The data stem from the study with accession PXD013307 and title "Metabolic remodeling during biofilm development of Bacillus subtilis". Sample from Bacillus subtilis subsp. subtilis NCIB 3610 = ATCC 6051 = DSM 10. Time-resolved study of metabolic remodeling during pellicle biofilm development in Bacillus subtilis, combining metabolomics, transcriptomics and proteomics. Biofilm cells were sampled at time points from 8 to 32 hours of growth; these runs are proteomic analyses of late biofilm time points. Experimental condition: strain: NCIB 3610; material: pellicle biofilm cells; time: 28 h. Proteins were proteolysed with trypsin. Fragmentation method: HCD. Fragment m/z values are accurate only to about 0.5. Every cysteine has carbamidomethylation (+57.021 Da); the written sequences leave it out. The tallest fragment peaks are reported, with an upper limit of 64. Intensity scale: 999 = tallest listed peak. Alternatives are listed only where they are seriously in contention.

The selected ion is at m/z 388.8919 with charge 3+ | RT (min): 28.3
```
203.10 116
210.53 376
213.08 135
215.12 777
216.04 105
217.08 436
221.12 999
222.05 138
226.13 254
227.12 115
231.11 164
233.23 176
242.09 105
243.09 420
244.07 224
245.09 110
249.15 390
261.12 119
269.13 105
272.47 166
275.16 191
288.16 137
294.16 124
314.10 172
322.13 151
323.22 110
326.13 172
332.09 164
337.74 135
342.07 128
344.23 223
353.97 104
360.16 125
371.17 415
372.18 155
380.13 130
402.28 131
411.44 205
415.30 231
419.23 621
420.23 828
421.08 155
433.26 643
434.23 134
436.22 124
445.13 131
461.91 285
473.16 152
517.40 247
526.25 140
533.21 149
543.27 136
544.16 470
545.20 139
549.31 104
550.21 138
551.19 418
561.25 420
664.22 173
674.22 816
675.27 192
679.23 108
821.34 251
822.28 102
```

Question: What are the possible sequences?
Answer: LETFLQGTKK (0.99)

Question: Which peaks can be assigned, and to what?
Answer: a2 = 215.12; y4^2 = 217.08; b2 = 243.09; y2 = 275.16; b3-H2O = 326.13; y6^2 = 337.74; b3 = 344.23; y7^2 = 411.44; y4 = 433.26; y4 13C = 434.23; y8^2 = 461.91; b4-H2O = 473.16; y9^2 = 526.25; y5 = 561.25

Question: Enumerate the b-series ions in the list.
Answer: b2 and b3.